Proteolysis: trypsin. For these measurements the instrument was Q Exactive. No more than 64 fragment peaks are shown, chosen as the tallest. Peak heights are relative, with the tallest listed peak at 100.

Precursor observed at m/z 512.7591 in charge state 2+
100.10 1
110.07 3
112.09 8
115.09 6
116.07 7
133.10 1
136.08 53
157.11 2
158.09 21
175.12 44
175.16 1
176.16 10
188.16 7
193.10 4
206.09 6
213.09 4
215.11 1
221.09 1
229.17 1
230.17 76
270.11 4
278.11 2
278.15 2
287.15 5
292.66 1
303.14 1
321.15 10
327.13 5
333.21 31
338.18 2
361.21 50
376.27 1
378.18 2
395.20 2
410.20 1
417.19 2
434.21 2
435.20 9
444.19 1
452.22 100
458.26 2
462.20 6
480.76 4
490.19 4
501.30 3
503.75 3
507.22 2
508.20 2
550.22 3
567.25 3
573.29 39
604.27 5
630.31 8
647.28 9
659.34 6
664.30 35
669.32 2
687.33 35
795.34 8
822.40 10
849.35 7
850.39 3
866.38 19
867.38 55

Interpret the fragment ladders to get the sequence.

The precursor sits at m/z 512.7591 with charge 2+, so the neutral mass is 1023.504 Da.

y series, read from the C-terminus, beginning at water plus a proton (19.018):
y1 175.12: +156.10 = R
y2 338.18: +163.06 = Y
y3 395.20: +57.02 = G
y4 452.22: +57.02 = G
y5 567.25: +115.03 = D
y6 664.30: +97.05 = P
The whole peptide (MH+) lies 360.21 above the last y ion, matching M with the terminal +229.16

b ladder (N-terminus first), start = proton (1.007):
b1 361.21: +360.20 = M with the terminal +229.16
b2 458.26: +97.05 = P
b3 573.29: +115.03 = D
b4 630.31: +57.02 = G
b5 687.33: +57.02 = G
b6 850.39: +163.06 = Y
From the final b ion to the full peptide (MH+, water subtracted): 156.11 = R

Match = [+229.1629]-MPDGGYR, mass (calc.) = 1023.501 Da.

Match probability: 99%
Peak identities: 112.09 is R-17 immonium; 136.08 is Y immonium; 157.11 is y(1)-18; 158.09 is y(1)-17; 175.12 is y(1); 193.10 is internal GY-28; 213.09 is internal PD; 221.09 is internal GY; 230.17 is cleaved tag; 270.11 is internal PDG; 278.11 is internal GGY; 321.15 is y(2)-17; 327.13 is internal PDGG; 333.21 is a(1); 338.18 is y(2); 361.21 is b(1); 378.18 is y(3)-17; 395.20 is y(3); 434.21 is y(4)-18; 435.20 is y(4)-17; 452.22 is y(4); 458.26 is b(2); 490.19 is internal PDGGY; 503.75 is precursor-18(2+); 550.22 is y(5)-17; 567.25 is y(5); 573.29 is b(3); 630.31 is b(4); 647.28 is y(6)-17; 659.34 is a(5); 664.30 is y(6); 669.32 is b(5)-18; 687.33 is b(5); 822.40 is a(6); 850.39 is b(6)